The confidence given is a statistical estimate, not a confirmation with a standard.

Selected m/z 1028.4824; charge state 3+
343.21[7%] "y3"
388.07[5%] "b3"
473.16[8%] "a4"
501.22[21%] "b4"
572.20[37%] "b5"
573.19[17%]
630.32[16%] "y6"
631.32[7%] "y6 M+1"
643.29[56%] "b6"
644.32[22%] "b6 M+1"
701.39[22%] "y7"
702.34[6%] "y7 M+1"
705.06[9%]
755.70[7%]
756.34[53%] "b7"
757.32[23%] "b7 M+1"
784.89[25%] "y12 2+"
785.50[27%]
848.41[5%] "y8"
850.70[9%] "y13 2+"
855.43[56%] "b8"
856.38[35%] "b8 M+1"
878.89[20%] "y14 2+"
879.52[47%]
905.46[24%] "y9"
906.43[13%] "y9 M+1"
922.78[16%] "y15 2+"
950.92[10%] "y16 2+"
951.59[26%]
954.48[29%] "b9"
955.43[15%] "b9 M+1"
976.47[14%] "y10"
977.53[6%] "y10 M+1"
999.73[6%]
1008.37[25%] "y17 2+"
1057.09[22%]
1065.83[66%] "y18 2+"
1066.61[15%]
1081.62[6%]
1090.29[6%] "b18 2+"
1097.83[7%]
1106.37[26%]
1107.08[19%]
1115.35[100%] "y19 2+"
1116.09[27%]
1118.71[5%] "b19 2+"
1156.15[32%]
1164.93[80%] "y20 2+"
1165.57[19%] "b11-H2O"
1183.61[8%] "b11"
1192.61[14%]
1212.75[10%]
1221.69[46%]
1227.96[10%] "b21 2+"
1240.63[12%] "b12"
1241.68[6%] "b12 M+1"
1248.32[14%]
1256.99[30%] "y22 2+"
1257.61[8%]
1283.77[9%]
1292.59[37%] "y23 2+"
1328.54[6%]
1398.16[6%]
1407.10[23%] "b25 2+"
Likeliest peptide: [Acetyl]-DDDIAALVVDNGSGMC[Carbamidomethyl]K[TMTpro]AGFAGDDAPR
Posterior probability: 99%
Formula: C122[13C]7H204N34[15N]2O47S2 | Error: -1.4 ppm | Matched intensity: 71% | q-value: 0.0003 | Protein: Actin, cytoplasmic 1 (ACTB, P60709) | Location: 2-28 | Measured neutral mass: 3082.425 Da

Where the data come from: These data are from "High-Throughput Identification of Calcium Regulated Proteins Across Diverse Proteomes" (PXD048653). Taxon: Homo sapiens. HEK293T lysate mixed with EGTA, CaCl2, MgCl2 or both, heated 42-62 °C, soluble fraction collected; reduced, alkylated, SP3 cleanup, LysC/trypsin digestion, TMTpro labelling, fractionation; Orbitrap Eclipse LC-MS/MS. Experimental condition: strain: HEK293T; material: cell lysate, soluble fraction after heating; treatment: thermal gradient 42-62 °C (PISA); fraction: 3. The digest was prepared with trypsin. Instrument: Orbitrap Eclipse; fragmentation: CID. Expect fragment mass errors of up to 0.5 m/z.